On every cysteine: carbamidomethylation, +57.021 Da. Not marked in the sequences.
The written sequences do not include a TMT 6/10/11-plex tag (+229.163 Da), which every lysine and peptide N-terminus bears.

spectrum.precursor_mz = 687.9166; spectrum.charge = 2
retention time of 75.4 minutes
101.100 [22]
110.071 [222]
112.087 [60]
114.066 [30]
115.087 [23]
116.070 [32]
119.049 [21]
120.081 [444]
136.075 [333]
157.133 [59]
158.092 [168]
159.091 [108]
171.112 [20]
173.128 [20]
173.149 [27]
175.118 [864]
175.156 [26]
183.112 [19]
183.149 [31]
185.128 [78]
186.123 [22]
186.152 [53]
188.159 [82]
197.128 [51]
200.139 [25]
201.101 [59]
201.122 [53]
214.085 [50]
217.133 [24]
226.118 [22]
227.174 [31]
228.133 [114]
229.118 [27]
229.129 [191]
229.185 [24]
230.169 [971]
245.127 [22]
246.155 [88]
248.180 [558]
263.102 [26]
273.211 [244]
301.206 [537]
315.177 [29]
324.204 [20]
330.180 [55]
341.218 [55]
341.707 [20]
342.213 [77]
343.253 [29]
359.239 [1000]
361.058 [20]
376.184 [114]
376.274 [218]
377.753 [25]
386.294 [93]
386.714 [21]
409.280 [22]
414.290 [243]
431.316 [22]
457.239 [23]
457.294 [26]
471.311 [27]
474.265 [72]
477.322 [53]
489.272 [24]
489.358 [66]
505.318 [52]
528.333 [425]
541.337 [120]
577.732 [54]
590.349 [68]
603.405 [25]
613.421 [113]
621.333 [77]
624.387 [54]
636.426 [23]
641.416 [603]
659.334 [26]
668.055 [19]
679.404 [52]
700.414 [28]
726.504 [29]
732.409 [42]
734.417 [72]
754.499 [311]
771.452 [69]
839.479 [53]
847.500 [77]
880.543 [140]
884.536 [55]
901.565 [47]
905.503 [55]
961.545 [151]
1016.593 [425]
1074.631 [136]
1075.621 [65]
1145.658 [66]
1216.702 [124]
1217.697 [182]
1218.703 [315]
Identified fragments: Imm-R-NH3 (112.087), Imm-F (120.081), int(IA-CO) (157.133), y_1-NH3 (158.092), y_1 (175.118), int(IA) (185.128), int(IN-CO) (200.139), int(DI-CO) (201.122), int(LL) (227.174), int(IN) (228.133), int(DI) (229.118), y_2-NH3 (229.129), cleaved tag (230.169), y_2 (246.155), int(FD) (263.102), a_1 (273.211), b_1 (301.206), int(INL) (341.218), y_3-NH3 (342.213), y_3 (359.239), int(LFD) (376.184), a_2 (386.294), b_2 (414.290), y_4-NH3 (457.239), y_4 (474.265), int(LLFD) (489.272), b_3 (528.333), a_4 (613.421), y_5 (621.333), b_4-NH3 (624.387), b_4 (641.416), precursor-NH3²⁺ (679.404), a_5 (726.504), y_6 (734.417), b_5 (754.499), y_7 (847.500), b_6-NH3 (884.536), b_6 (901.565), y_8 (961.545), b_7 (1016.593), y_9 (1074.631)
Assignment: AINLLFDIAR, 0.99
PTMs: only the fixed ones
Calculated mass: 1373.8234 Da
Bond coverage: 9 of 9
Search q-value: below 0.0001
Measured neutral mass: 1373.819 Da
Residues the ladder does not order: none

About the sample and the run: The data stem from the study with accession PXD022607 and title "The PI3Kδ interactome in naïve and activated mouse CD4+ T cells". The analysed material came from Mus musculus. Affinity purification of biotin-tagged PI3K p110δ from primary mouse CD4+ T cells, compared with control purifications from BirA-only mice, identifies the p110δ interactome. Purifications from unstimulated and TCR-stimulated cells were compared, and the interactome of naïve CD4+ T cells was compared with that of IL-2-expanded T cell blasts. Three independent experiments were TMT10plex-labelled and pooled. Conditions of this sample: material: CD4+ T cell blasts; extract: streptavidin affinity purification; mixed: p110δ-AviTag vs control pull-down, unstimulated vs TCR-stimulated. The digestion used trypsin. The measurements used Q Exactive Plus as the mass spectrometer and HCD for fragmentation.